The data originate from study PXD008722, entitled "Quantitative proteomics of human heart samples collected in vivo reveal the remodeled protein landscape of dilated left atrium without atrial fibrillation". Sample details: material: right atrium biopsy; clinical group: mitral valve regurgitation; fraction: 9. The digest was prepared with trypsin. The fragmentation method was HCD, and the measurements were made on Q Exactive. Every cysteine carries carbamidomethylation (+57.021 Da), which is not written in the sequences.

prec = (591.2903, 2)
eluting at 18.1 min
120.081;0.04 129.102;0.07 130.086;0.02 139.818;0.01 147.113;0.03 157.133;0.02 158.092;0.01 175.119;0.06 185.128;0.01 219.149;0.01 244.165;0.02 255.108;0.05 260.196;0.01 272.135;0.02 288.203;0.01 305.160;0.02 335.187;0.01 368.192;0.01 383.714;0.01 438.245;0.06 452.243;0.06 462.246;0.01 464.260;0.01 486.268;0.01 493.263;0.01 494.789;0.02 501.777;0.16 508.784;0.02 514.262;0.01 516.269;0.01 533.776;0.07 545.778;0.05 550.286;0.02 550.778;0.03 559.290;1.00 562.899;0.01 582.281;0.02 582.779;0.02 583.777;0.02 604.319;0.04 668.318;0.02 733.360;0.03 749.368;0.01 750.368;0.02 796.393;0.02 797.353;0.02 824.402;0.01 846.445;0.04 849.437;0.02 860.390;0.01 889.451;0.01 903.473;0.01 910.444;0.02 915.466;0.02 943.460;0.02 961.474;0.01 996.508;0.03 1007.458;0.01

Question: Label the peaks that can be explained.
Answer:
| m/z | ion |
|---|---|
| 120.08 | immonium F |
| 158.09 | y1-NH3 |
| 175.12 | y1 |
| 255.11 | b2-NH3 |
| 272.14 | b2 |
| 305.16 | y2-NH3 |
| 368.19 | b3-NH3 |
| 464.26 | y4 |
| 486.27 | a4 |
| 501.78 | y9-CH4SO²⁺ |
| 514.26 | b4 |
| 533.78 | y9²⁺ |
| 559.29 | precursor-CH4SO²⁺ |
| 582.28 | precursor-H2O²⁺ |
| 582.78 | precursor-NH3²⁺ |
| 604.32 | y6-CH4SO |
| 668.32 | y6 |
| 733.36 | y7-CH4SO |
| 796.39 | b8-CH4SO |
| 797.35 | y7 |
| 846.45 | y8-CH4SO |
| 860.39 | b8 |
| 910.44 | y8 |
| 943.46 | b9-CH4SO |
| 1007.46 | b9 |

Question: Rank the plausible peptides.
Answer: DRLEGM[+15.9949]AAFR (0.99)

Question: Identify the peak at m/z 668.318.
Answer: m/z 668.318 is identified as y6, representing the last 6 residues (GMAAFR), charge 1+.

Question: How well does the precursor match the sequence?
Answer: Calculated m/z: 591.2902; error: +0.1 ppm.

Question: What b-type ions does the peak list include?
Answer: b2, b4, b8 and b9.

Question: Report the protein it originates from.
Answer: Enoyl-CoA hydratase domain-containing protein 2, mitochondrial (ECHDC2, Q86YB7), residues 273 to 282.